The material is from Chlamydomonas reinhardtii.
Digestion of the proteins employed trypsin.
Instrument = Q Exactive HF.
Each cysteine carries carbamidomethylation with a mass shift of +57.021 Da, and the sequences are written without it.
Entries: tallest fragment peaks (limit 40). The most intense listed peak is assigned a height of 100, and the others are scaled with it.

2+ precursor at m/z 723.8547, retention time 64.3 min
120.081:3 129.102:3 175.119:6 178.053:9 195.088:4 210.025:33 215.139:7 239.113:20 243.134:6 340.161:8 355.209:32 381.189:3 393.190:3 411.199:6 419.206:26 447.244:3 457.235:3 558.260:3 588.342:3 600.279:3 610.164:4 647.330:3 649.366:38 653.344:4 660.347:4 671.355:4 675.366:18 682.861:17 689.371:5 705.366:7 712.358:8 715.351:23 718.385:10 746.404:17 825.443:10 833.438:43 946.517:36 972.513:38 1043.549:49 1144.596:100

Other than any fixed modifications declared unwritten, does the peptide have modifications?
Yes, the following: oxidation on M11.

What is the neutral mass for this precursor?
1445.695 Da; that is (m/z − 1.00728) times 2.

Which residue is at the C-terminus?
Arginine (R)

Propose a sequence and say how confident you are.
THTAFLLEDPM[+15.9949]R 0.99

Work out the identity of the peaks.
1144.596 -> y10-CH4SO | 1043.549 -> y9-CH4SO | 972.513 -> y8-CH4SO | 355.209 -> y3-CH4SO | 419.206 -> y3 | 715.351 -> parent-NH3²⁺ | 239.113 -> b2 | 825.443 -> y7-CH4SO | 712.358 -> y6-CH4SO | 340.161 -> b3 | 411.199 -> b4 | 175.119 -> y1 | 671.355 -> b6 | 653.344 -> b6-H2O | 457.235 -> b8²⁺ | 558.260 -> b5 | 393.190 -> b4-H2O | 120.081 -> immonium F

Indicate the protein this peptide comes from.
protein-S-isoprenylcysteine alpha-carbonyl methylesterase (CHLRE_02g119050v5, A0A2K3E3N0), residues 475 to 486 (not unique: other genes encoding it, 1).

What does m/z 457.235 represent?
m/z 457.235 represents b8²⁺, namely the first 8 residues (THTAFLLE), charge 2+.

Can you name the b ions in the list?
b2, b3, b4, b5, b6 and b8.

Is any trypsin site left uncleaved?
Missed cleavages: none.